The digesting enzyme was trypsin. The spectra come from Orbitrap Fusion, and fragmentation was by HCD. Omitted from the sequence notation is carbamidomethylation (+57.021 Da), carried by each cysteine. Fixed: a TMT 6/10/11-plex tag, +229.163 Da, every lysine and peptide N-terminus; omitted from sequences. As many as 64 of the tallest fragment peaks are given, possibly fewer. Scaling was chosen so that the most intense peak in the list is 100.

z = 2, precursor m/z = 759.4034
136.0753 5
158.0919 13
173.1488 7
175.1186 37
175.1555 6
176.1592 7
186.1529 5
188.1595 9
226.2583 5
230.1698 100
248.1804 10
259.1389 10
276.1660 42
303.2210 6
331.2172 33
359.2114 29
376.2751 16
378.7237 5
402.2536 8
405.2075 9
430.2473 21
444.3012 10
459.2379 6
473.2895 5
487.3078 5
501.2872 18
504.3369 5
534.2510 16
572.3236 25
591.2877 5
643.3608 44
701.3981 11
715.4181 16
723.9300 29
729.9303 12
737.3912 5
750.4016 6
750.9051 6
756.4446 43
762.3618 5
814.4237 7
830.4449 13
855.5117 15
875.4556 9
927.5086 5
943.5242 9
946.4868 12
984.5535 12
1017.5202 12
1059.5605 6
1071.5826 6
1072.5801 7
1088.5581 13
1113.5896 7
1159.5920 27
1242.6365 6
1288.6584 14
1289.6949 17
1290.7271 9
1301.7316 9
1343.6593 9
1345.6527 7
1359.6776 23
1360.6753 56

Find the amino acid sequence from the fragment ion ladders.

The precursor is at m/z 759.4034, its charge is 2+, and its neutral mass is 1516.792 Da.

For the y series, read from the C-terminus and start from water plus a proton (19.018):
y1 175.1186: +156.1008 = R
y2 276.1660: +101.0474 = T
y3 405.2075: +129.0415 = E
y4 534.2510: +129.0435 = E
y6 762.3618: +228.1108 = a gap that fits D + L/I, or E + V, or M + P (order open)
y8 946.4868: +184.1250 = a gap that fits A + L/I (order open)
y9 1017.5202: +71.0334 = A
y10 1088.5581: +71.0379 = A
y11 1159.5920: +71.0339 = A
Final y -> MH+: 358.21 = E with the terminal +229.16

b series, read from the N-terminus, beginning at a proton (1.007):
b1 359.2114: +358.2041 = E with the terminal +229.16
b2 430.2473: +71.0359 = A
b3 501.2872: +71.0399 = A
b4 572.3236: +71.0364 = A
b5 643.3608: +71.0372 = A
b6 756.4446: +113.0838 = L/I
b7 855.5117: +99.0671 = V
b8 984.5535: +129.0418 = E
b9 1113.5896: +129.0361 = E
b10 1242.6365: +129.0469 = E
Last b ion to whole peptide (MH+, less water): 257.15 = a gap that fits R + T (order open)

This spectrum was matched to EAAAALVEEETR, which has a computed mass of 1516.794 Da. The ladders do not distinguish L from I.

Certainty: 99%
What each peak is: 158.0919 y1-17; 175.1186 y1; 230.1698 tag ion; 259.1389 y2-17; 276.1660 y2; 331.2172 a1; 359.2114 b1; 402.2536 a2; 405.2075 y3; 430.2473 b2; 473.2895 a3; 501.2872 b3; 534.2510 y4; 572.3236 b4; 643.3608 b5; 750.4016 precursor-18(2+); 750.9051 precursor-18(2+) isotope; 756.4446 b6; 762.3618 y6; 855.5117 b7; 946.4868 y8; 984.5535 b8; 1017.5202 y9; 1088.5581 y10; 1113.5896 b9; 1159.5920 y11; 1242.6365 b10